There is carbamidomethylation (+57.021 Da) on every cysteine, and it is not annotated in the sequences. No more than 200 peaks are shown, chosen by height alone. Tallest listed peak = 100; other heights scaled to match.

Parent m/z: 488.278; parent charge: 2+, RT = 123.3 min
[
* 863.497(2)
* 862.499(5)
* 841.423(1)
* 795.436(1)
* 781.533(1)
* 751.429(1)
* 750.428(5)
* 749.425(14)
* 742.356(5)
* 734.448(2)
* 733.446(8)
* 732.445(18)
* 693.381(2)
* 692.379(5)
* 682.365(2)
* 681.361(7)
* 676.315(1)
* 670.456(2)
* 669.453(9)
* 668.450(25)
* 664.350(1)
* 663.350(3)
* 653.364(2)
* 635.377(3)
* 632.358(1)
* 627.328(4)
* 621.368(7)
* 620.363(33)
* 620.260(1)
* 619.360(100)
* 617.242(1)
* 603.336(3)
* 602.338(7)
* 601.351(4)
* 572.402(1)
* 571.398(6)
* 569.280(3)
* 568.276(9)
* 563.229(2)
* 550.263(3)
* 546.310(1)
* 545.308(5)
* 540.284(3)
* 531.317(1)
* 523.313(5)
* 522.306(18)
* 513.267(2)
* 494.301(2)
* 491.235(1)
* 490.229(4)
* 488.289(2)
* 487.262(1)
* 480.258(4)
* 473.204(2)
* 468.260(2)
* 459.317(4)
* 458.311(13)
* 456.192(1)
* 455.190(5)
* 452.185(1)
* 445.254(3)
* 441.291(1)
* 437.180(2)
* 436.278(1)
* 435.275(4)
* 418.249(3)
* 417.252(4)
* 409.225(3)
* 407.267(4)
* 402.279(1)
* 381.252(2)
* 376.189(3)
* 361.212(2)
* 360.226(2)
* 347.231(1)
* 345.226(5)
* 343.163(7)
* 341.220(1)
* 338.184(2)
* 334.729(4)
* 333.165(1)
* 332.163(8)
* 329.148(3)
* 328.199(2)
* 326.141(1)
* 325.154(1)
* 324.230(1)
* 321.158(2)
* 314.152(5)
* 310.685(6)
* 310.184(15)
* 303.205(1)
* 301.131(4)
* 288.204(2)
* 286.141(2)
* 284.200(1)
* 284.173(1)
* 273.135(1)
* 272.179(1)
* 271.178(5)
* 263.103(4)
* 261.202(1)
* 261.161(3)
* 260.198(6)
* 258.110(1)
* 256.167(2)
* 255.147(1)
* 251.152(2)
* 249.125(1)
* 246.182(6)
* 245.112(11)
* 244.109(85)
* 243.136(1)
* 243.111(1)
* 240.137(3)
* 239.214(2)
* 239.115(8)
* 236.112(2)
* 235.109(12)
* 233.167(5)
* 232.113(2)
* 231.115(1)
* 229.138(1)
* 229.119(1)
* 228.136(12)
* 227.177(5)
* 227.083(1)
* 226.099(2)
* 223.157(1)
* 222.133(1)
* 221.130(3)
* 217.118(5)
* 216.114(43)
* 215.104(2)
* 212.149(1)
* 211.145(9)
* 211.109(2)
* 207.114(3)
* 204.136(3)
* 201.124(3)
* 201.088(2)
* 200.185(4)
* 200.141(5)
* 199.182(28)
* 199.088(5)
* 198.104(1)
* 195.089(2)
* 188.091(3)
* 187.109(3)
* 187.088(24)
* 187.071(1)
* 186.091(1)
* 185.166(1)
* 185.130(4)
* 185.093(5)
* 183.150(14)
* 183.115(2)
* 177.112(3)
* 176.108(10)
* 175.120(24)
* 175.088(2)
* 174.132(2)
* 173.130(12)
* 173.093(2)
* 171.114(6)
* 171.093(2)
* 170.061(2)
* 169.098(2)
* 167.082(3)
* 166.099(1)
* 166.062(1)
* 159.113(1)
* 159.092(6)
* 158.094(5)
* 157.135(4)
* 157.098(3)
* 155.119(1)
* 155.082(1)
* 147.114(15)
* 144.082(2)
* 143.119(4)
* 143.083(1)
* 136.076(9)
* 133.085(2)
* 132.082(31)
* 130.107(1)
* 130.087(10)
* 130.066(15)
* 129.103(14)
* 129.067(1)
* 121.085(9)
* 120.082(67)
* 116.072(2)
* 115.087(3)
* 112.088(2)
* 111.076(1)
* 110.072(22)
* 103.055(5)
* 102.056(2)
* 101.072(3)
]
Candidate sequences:
- GWLPSFIR (very high)
Mods: none | Calculated monoisotopic mass: 974.5338 Da | Share of listed intensity explained: 49% | Bond coverage: 6 of 7 | From protein: Mitochondrial thiamine pyrophosphate carrier 1 (CAALFM_C603390WA, A0A1D8PQ62) | Residues: 276-283 | Taxon: Candida albicans | Measured neutral mass: 974.541 Da | Residues the ladder does not order: G1-W2
Ion assignments: 619.360 y5 | 244.109 b2 | 120.082 F immonium | 216.114 a2 | 620.363 y5 13C | 175.120 y1 | 522.306 y4 | 732.445 y6 | 310.184 y5++ | 183.150 int. LP-CO | 235.109 int. SF | 245.112 b2 13C | 121.085 F immonium 13C | 211.145 int. LP | 733.446 y6 13C | 332.163 int. PSF | 621.368 y5 13C2 | 602.338 y5-NH3 | 310.685 y5++ 13C | 159.092 W immonium | 314.152 int. PSF-H2O | 271.178 y2-NH3 | 233.167 int. FI-CO | 217.118 a2 13C | 523.313 y4 13C | 158.094 y1-NH3 | 185.093 int. PS | 435.275 y3 | 601.351 y5-H2O | 157.098 int. PS-CO | 207.114 int. SF-CO | 603.336 y5-NH3 13C | 167.082 int. PS-H2O | 418.249 y3-NH3 | 261.161 int. FI | 734.448 y6 13C2 | 236.112 int. SF 13C | 288.204 y2 | 226.099 b2-H2O | 112.088 R-NH3 immonium | 333.165 int. PSF 13C | 436.278 y3 13C | 212.149 int. LP 13C | 272.179 y2-NH3 13C

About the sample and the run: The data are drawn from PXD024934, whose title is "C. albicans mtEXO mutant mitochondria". The sample derives from Candida albicans. Recorded for this sample: material: isolated mitochondria; extract: FASP trypsin digest. The peptides come from proteins digested with trypsin. Instrument used: LTQ Orbitrap Elite. Fragmentation used: HCD.